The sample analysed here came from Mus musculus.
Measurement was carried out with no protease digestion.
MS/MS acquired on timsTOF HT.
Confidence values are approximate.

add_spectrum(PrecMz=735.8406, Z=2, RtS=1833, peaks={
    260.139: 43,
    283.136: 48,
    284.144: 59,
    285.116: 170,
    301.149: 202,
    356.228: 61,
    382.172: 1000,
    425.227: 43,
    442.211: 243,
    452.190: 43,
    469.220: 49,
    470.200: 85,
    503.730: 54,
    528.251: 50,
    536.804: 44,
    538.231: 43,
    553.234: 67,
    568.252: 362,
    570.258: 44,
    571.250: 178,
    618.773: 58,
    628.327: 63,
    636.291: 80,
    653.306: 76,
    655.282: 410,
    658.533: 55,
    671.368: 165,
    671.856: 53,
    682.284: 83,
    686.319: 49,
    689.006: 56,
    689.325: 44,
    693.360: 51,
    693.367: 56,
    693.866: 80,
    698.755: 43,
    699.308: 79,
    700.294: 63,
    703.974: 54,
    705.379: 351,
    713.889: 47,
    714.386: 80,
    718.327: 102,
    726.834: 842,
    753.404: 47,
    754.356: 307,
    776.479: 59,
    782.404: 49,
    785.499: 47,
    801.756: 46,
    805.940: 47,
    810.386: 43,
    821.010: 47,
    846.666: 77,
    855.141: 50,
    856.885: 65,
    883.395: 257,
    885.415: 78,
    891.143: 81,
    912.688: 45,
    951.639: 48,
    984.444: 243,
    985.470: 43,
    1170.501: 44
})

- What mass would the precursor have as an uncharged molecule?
  Taking the proton mass 1.00728 off the m/z and then multiplying by 2 gives 1469.667 Da.

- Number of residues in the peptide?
  It has 12 residues.

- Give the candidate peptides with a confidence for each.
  {"QATWTEVSWPHE": "very high, 99%"}

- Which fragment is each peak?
  285.12 is y2, 382.17 is y3, 568.25 is y4, 655.28 is y5, 754.36 is y6, 883.40 is y7, 984.44 is y8, 1170.50 is y9, 636.29 is y10(2+), 301.15 is b3, 283.14 is b3-H2O, 469.22 is b4-H2O, 470.20 is b4-NH3, 570.26 is b5-H2O, 571.25 is b5-NH3, 699.31 is b6-H2O, 700.29 is b6-NH3, 885.42 is b8-H2O, 653.31 is b11-H2O(2+), 726.83 is p-H2O(2+)

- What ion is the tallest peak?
  That's y3 at m/z 382.172, in other words the last 3 residues (PHE), charge 1+.